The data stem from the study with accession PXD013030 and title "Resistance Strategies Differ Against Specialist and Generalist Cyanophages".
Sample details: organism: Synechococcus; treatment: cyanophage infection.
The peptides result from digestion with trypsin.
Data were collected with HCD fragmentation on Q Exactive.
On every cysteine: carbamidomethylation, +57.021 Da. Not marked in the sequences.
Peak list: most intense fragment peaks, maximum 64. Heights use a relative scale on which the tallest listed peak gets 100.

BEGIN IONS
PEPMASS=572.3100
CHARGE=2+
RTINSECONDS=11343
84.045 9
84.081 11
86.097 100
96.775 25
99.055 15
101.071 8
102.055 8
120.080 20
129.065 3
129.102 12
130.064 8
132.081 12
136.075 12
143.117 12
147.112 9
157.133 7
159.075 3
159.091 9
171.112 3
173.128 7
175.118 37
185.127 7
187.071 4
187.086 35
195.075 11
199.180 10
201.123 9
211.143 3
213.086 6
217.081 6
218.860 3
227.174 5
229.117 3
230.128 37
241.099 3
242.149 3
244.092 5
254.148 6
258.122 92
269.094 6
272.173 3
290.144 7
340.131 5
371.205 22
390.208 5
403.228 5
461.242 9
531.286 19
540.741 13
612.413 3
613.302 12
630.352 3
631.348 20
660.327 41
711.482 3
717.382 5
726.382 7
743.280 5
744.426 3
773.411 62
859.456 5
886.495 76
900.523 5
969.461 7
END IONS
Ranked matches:
1. AWLLEQIDR - 0.99
Mods: none | Monoisotopic mass: 1142.6084 Da | Explained intensity: 60% | Measured neutral mass: 1142.605 Da
Ion assignments:
84.045	immonium E-H2O
86.097	immonium L/I
101.071	immonium Q
102.055	immonium E
159.091	immonium W
175.118	y(1)
199.180	int(LL-CO)
201.123	int(ID-CO)
227.174	int(LL)
229.117	int(ID)
230.128	a(2)
242.149	int(QI)
258.122	b(2)
290.144	y(2)
371.205	b(3)
403.228	y(3)
531.286	y(4)
660.327	y(5)
773.411	y(6)
886.495	y(7)